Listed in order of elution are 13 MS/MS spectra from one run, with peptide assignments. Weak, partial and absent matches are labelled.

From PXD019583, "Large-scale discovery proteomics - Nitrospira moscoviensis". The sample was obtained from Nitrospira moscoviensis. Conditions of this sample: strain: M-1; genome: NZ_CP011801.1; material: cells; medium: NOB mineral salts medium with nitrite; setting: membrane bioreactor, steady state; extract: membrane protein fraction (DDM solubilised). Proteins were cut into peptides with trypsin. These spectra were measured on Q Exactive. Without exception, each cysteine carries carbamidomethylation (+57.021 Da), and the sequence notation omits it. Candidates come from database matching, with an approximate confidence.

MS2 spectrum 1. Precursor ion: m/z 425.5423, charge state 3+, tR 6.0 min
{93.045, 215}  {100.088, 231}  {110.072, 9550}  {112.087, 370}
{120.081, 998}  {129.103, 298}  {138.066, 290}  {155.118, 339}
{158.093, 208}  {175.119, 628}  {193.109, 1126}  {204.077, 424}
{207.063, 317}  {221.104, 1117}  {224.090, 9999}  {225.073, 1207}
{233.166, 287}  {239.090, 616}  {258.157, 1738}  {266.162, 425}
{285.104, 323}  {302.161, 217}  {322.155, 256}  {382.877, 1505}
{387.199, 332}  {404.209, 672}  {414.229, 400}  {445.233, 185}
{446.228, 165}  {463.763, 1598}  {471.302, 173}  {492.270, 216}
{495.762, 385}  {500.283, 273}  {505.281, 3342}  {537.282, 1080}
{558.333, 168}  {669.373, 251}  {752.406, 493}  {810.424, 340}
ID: HM(+15.99)VGNRIEM(+15.99)R, almost certain, 99%
PTMs: oxidation on M2 and oxidation on M9
Precursor neutral mass: 1273.605 Da
Peak labels: y(1) (175.119); y(2) (322.155); y(7)^2+ (446.228); y(8)^2+ (495.762); b(2) (285.104); y(1)-NH3 (158.093); y(2)-CH4SO (258.157); y(3)-CH4SO (387.199); y(4)-CH4SO (500.283); y(7)-CH4SO^2+ (414.229); y(8)-CH4SO^2+ (463.763); b(2)-CH4SO (221.104); prec-CH4SO^3+ (404.209); imm. H (110.072); imm. R-NH3 (112.087)

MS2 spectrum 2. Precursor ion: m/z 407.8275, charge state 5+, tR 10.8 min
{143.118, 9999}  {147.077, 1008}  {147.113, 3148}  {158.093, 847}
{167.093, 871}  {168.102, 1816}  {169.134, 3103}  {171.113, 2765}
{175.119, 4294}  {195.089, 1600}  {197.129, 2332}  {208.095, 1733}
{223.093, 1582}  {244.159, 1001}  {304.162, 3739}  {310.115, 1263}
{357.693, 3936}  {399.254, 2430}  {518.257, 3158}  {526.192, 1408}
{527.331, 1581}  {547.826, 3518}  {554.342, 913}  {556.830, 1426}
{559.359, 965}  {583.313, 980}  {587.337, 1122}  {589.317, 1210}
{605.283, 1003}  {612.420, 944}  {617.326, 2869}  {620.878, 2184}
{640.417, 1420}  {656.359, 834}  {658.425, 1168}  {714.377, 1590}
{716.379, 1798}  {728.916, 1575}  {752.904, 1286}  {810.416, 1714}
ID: VAVDGHTDNRPIRSELKK, highly likely, 90%
PTMs: none
Precursor neutral mass: 2034.101 Da
Peak labels: y(1) (147.113); y(10)^2+ (620.878); y(12)^2+ (728.916); y(15)^3+ (589.317); b(2) (171.113); b(13)^2+ (716.379); y(5)-NH3 (587.337); a(2) (143.118); int DGH (310.115)

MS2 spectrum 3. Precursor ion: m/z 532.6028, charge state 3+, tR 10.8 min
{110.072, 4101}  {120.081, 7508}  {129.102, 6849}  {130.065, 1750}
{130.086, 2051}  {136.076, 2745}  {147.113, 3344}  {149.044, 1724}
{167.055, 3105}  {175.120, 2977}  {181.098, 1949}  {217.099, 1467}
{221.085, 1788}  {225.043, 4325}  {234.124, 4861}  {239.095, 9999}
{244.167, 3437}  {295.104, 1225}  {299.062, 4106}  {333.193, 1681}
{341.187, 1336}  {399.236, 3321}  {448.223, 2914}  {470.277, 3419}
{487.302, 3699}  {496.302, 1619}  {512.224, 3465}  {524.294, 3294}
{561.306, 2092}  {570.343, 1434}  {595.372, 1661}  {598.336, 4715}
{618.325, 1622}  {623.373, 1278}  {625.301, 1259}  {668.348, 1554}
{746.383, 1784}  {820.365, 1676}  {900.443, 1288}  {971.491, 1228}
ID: RIEAQTGSGALAM(+15.99)M(+15.99)K, almost certain, 99%
PTMs: oxidation on M13 and oxidation on M14
Precursor neutral mass: 1594.787 Da
Peak labels: y(1) (147.113); y(4) (512.224); y(5) (625.301); b(3) (399.236); b(4) (470.277); b(5) (598.336); b(9) (900.443); b(10) (971.491); y(1)-H2O (129.102); y(1)-NH3 (130.086); y(4)-CH4SO (448.223); y(5)-CH4SO (561.306); b(6)-H2O^2+ (341.187)

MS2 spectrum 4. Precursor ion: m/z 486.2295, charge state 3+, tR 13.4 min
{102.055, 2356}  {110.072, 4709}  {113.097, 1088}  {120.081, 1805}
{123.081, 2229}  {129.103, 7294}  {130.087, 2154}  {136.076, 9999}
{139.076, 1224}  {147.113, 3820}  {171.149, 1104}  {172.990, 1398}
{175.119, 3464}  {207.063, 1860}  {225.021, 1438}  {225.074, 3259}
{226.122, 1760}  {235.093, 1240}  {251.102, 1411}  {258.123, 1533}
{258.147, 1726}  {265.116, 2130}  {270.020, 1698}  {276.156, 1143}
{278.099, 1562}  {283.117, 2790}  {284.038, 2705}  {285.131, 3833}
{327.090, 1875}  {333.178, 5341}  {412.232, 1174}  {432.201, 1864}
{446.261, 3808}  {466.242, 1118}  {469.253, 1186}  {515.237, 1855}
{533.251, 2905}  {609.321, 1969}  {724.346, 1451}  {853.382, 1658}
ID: M(+15.99)RQTAEDYLGEK, almost certain, 99%
PTMs: oxidation on M1
Precursor neutral mass: 1455.667 Da
Peak labels: y(1) (147.113); y(2) (276.156); y(3) (333.178); y(4) (446.261); y(5) (609.321); y(6) (724.346); y(7) (853.382); b(3) (432.201); b(4) (533.251); y(1)-H2O (129.103); y(1)-NH3 (130.087); y(2)-H2O (258.147); b(4)-CH4SO (469.253); b(4)-H2O (515.237); b(4)-H2O^2+ (258.123); imm. E (102.055); imm. Y (136.076)

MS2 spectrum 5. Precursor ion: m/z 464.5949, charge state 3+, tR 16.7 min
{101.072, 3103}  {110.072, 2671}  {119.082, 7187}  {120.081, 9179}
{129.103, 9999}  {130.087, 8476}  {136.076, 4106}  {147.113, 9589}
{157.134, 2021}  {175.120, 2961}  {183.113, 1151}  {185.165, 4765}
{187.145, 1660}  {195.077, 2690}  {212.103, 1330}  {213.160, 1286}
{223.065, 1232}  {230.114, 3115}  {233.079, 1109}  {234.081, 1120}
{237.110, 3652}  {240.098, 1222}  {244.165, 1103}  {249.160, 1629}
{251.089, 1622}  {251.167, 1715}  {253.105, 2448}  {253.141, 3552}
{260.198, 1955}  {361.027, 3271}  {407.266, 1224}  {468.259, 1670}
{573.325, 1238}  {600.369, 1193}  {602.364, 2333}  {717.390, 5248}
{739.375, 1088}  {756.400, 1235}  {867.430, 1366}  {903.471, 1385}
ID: TQQQTRLEFLK, highly likely, 90%
PTMs: none
Precursor neutral mass: 1390.763 Da
Peak labels: y(1) (147.113); y(2) (260.198); y(3) (407.266); b(2) (230.114); y(1)-H2O (129.103); y(1)-NH3 (130.087); y(9)-NH3^2+ (573.325); b(2)-H2O (212.103); imm. Q (101.072); imm. F (120.081)

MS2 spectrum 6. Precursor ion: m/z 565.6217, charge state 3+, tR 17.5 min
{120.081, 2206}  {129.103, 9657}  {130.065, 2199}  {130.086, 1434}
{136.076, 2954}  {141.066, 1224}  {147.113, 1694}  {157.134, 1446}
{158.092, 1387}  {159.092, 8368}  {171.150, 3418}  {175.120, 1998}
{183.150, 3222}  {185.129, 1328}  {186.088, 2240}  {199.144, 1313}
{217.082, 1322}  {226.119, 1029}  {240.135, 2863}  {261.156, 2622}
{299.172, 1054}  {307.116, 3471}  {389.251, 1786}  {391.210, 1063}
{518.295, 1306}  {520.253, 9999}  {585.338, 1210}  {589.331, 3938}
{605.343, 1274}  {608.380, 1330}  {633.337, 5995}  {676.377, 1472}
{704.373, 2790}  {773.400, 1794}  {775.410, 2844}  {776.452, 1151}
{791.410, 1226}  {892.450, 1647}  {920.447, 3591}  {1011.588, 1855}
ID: RAYEIASEWAEKNK, almost certain, 99%
PTMs: none
Precursor neutral mass: 1693.843 Da
Peak labels: y(1) (147.113); y(2) (261.156); y(3) (389.251); y(4) (518.295); y(5) (589.331); y(6) (775.410); b(3) (391.210); b(4) (520.253); b(5) (633.337); b(6) (704.373); b(7) (791.410); b(8) (920.447); y(1)-H2O (129.103); y(1)-NH3 (130.086); b(7)-H2O (773.400); a(5) (605.343); a(6) (676.377); a(8) (892.450); int IA-CO (157.134); int IA (185.129); int SE (217.082); imm. Y (136.076); imm. W (159.092)

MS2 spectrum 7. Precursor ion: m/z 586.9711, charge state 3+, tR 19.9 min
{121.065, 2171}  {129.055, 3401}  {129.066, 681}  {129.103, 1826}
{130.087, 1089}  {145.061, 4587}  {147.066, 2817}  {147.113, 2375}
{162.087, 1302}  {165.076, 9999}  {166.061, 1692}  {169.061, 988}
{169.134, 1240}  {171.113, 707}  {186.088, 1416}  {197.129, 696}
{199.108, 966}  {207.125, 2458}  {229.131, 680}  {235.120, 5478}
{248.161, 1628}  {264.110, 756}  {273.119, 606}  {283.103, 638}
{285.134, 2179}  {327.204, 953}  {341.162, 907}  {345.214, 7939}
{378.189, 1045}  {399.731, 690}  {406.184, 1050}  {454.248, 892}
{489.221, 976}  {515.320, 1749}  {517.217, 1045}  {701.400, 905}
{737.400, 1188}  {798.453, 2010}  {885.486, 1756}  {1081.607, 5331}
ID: SGQGNPHPVSPWGLPTK, almost certain, 99%
PTMs: none
Precursor neutral mass: 1757.891 Da
Peak labels: y(1) (147.113); y(2) (248.161); y(3) (345.214); y(5) (515.320); y(6) (701.400); y(7) (798.453); y(7)^2+ (399.731); y(8) (885.486); y(10) (1081.607); b(2) (145.061); b(3) (273.119); y(1)-H2O (129.103); y(1)-NH3 (130.087); y(3)-H2O (327.204); int PWG (341.162); int GNPH (406.184); int PWGL (454.248)

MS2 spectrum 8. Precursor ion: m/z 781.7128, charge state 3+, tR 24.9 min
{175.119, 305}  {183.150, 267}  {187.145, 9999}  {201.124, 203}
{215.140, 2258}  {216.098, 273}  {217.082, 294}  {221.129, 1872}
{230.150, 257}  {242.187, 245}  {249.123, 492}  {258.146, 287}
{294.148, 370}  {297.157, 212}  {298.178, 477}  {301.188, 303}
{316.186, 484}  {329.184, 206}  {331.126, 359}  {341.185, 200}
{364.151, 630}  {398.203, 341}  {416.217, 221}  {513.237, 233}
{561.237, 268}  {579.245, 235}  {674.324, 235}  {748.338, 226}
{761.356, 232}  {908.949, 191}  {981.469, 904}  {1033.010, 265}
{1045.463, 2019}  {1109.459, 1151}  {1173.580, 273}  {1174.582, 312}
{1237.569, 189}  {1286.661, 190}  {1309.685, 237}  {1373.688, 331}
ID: TITFDTGGISLKPAENM(+15.99)EQM(+15.99)K, highly likely, 90%
PTMs: oxidation on M17 and oxidation on M20
Precursor neutral mass: 2342.117 Da
Peak labels: y(2) (294.148); y(9) (1109.459); y(10) (1237.569); b(2) (215.140); b(3) (316.186); y(2)-CH4SO (230.150); y(9)-CH4SO (1045.463); b(3)-H2O (298.178); a(2) (187.145); int IS (201.124); int TGG (216.098); int DT (217.082); int TF-CO (221.129); int LK (242.187); int TF (249.123); int GIS (258.146); int TGGI (329.184); int DTGG (331.126); int TFD (364.151)

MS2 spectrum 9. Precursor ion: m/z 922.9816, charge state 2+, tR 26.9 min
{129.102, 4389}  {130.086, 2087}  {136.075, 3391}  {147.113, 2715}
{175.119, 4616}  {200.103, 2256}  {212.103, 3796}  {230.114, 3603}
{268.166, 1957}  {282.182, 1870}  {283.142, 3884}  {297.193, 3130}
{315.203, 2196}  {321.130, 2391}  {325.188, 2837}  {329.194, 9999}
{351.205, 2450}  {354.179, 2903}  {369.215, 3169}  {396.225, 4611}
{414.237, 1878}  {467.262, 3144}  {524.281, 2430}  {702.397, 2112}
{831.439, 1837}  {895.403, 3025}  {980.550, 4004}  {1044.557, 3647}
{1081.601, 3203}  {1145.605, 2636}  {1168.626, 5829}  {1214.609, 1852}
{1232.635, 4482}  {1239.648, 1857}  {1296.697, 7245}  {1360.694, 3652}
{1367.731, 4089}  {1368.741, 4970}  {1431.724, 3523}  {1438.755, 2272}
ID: AGTLAAGASTGGVELM(+15.99)LPGR, almost certain, 99%
PTMs: oxidation on M16
Precursor neutral mass: 1843.949 Da
Peak labels: y(1) (175.119); y(3) (329.194); y(6) (702.397); y(7) (831.439); y(10) (1044.557); y(11) (1145.605); y(12) (1232.635); y(14) (1360.694); y(15) (1431.724); b(3) (230.114); b(5) (414.237); y(10)-CH4SO (980.550); y(11)-CH4SO (1081.601); y(12)-H2O (1214.609); y(14)-CH4SO (1296.697); y(15)-CH4SO (1367.731); b(3)-H2O (212.103); b(4)-H2O (325.188); b(5)-H2O (396.225); b(6)-H2O (467.262); b(7)-H2O (524.281); int AAG (200.103); int LPG (268.166); y(15)-CH4SO isotope (1368.741)

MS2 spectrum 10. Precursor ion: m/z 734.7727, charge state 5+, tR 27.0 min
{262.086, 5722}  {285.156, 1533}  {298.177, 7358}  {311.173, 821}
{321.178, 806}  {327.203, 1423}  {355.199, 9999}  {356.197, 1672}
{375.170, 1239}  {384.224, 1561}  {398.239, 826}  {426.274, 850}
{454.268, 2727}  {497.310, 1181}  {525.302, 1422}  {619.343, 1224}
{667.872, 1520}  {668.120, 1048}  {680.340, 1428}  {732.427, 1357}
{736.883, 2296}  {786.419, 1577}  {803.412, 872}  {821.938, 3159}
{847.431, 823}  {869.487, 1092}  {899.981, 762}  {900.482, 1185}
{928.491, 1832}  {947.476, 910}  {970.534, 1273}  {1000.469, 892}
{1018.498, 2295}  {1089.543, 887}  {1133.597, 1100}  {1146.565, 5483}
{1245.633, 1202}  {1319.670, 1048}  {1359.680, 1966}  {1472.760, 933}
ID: NM(+15.99)LSPAANFQARPTKNDHIEVWYTHLNLASSK, highly likely, 90%
PTMs: oxidation on M2
Precursor neutral mass: 3668.827 Da
Peak labels: y(3) (321.178); y(6) (619.343); y(7) (732.427); y(8) (869.487); y(9) (970.534); y(10) (1133.597); y(11) (1319.670); b(2) (262.086); b(3) (375.170); y(14)-H2O^2+ (821.938); b(3)-CH4SO (311.173); int LSP (298.177); int PTK (327.203)

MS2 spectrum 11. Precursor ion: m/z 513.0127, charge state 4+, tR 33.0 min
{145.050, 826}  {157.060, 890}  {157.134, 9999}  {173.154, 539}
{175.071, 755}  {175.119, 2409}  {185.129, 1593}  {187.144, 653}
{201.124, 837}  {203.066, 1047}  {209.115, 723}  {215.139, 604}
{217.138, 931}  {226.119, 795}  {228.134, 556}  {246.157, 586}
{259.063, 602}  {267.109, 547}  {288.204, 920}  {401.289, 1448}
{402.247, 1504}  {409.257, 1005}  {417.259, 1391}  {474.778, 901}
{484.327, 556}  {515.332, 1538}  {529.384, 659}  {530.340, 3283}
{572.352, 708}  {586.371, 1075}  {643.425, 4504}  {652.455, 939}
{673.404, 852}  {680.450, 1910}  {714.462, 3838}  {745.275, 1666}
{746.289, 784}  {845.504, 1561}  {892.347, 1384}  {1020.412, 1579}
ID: AISDFEHEFQMALINRK, highly likely, 90%
PTMs: none
Precursor neutral mass: 2048.022 Da
Peak labels: y(3) (417.259); y(4) (530.340); y(5) (643.425); y(6) (714.462); y(7) (845.504); b(2) (185.129); a(2) (157.134); int SD-CO (175.071); int IS (201.124); int SD (203.066); int IN (228.134); int EH (267.109)

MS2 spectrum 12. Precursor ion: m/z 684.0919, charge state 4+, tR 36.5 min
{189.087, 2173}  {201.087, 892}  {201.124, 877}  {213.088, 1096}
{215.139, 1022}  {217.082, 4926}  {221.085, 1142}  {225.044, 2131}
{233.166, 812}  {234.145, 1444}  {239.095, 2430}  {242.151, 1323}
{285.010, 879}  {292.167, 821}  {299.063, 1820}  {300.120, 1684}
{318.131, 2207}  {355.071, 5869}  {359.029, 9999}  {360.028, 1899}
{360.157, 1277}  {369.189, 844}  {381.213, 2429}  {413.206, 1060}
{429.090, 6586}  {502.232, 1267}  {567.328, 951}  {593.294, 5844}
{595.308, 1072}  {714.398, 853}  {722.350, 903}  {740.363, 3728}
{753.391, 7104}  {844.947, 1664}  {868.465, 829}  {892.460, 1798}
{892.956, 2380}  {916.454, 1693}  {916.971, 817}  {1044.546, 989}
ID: TDTLQYLDPRDVVADYKFPDFSK, highly likely, 90%
PTMs: none
Precursor neutral mass: 2732.338 Da
Peak labels: y(2) (234.145); y(3) (381.213); y(5) (593.294); y(6) (740.363); y(7) (868.465); y(15)^2+ (892.460); y(15)^3+ (595.308); b(2) (217.082); b(3) (318.131); y(6)-H2O (722.350); b(3)-H2O (300.120); b(4)-H2O (413.206); a(2) (189.087); int FPD (360.157); int DPR (369.189); int PRDVV (567.328); y(15)^2+ isotope (892.956)

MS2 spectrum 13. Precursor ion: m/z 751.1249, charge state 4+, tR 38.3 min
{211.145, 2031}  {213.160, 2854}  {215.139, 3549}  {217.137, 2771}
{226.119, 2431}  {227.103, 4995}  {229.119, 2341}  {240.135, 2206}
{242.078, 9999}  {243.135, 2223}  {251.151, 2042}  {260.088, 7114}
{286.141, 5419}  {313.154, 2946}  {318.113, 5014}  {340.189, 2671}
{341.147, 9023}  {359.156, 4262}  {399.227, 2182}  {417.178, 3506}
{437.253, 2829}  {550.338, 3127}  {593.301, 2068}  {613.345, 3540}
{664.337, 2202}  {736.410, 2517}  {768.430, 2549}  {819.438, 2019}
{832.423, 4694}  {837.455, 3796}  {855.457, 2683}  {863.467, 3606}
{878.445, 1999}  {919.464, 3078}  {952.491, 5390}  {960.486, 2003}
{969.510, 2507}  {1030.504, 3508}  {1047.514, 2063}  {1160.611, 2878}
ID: DGSVIM(+15.99)GEVIEMSGGLLHIQSPAAADM(+15.99)IK, about even, 50%; or DGSVIMGEVIEM(+15.99)SGGLLHIQSPAAADM(+15.99)IK, about even, 40%
The doubt is over which residue is modified.
Precursor neutral mass: 3000.470 Da
Peak labels, taking the likeliest candidate: y(5) (593.301); y(6) (664.337); y(8) (832.423); y(9) (919.464); y(10) (1047.514); y(11) (1160.611); y(16)^2+ (819.438); b(3) (260.088); b(4) (359.156); y(8)-CH4SO (768.430); y(9)-CH4SO (855.457); y(10)-NH3 (1030.504); b(3)-H2O (242.078); b(4)-H2O (341.147); int PAA (240.135); int GEV (286.141); int QSP (313.154); int GEVI (399.227)